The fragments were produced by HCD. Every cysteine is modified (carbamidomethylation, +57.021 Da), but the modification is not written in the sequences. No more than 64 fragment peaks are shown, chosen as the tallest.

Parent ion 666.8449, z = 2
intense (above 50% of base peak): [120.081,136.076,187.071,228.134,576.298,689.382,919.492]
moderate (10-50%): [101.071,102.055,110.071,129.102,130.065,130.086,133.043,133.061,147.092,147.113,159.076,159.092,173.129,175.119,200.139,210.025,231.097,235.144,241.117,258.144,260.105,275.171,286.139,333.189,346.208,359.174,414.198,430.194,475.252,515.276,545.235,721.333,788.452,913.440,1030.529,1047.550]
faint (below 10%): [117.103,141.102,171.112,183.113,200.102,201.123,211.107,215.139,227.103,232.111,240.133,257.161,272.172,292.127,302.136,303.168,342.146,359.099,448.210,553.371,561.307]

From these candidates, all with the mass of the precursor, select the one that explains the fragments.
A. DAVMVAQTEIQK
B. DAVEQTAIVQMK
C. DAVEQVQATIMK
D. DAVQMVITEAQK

D (DAVQMVITEAQK).

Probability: 0.99
Annotated peaks:
147.113 y1
275.171 y2
346.208 y3
475.252 y4
576.298 y5
689.382 y6
788.452 y7
919.492 y8
1047.550 y9
187.071 b2
286.139 b3
414.198 b4
545.235 b5
129.102 y1-H2O
130.086 y1-NH3
257.161 y2-H2O
1030.529 y9-NH3
515.276 y9-H2O^2+
159.076 a2
258.144 a3
171.112 int AV
200.102 int AQ
200.139 int VQ-CO
215.139 int IT
228.134 int VQ
231.097 int TE
232.111 int QM-CO
260.105 int QM
302.136 int TEA
359.174 int VQM
430.194 int TEAQ
101.071 immonium Q
102.055 immonium E